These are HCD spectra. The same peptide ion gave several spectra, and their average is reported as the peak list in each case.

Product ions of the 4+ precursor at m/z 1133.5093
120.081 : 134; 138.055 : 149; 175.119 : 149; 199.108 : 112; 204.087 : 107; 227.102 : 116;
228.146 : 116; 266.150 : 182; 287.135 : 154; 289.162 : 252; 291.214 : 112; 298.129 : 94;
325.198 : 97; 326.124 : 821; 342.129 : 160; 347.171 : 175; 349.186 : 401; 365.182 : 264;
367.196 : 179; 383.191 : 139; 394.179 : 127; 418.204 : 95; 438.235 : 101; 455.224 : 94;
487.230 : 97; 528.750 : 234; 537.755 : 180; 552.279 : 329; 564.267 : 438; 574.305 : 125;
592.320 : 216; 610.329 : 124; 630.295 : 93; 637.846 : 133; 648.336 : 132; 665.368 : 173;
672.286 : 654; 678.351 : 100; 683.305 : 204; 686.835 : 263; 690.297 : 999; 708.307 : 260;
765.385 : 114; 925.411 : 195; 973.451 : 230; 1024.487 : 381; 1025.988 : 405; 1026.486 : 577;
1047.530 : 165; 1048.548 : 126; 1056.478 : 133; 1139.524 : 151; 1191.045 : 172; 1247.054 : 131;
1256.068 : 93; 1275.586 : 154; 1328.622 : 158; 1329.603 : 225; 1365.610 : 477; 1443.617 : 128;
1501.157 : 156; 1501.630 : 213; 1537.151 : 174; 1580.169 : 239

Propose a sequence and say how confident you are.
(+144.10)-T(+79.97)PPSTPPATANLSADDDFQNTDLRTWEPEDVC(+57.02)SFLENR
Estimated probability: 98%

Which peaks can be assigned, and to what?
b(5)-H2O at 690.297, b(1) at 326.124, y(16)++ isotope at 1026.486, y(11) at 1365.610, y(16)++ at 1025.988, y(8) at 1024.487, internal-PPATAN at 552.279, b(5) at 708.307, y(2) at 289.162, y(26)++ at 1580.169, b(8) at 973.451, y(11)++ at 683.305, y(7) at 925.411, y(4)++ at 266.150, internal-TPPA at 367.196, y(19)++ at 1191.045, b(10)-H3PO4 at 1047.530, internal-PED at 342.129, y(21)++ at 1328.622, y(24)++ at 1501.157, internal-TAN at 287.135, y(9) at 1139.524, y(1) at 175.119, y(6)++ at 383.191, imm. F at 120.081, b(9)-H2O at 1056.478, y(23)++ at 1443.617, b(10)-H3PO4 isotope at 1048.548, b(5)-H3PO4 at 610.329, internal-EP at 227.102, y(6) at 765.385, internal-TP at 199.108, internal-PPATA at 438.235, y(5) at 678.351, b(2)-H3PO4 at 325.198, y(3) at 418.204, a(1) at 298.129, internal-PATAN at 455.224

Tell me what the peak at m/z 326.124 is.
What appears at m/z 326.124 is b(1), namely the first residue (T), charge 1+.

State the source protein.
Deoxynucleoside triphosphate triphosphohydrolase SAMHD1 (Samhd1, Q60710), residues 52 to 89.

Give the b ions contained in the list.
b1, b5 and b8.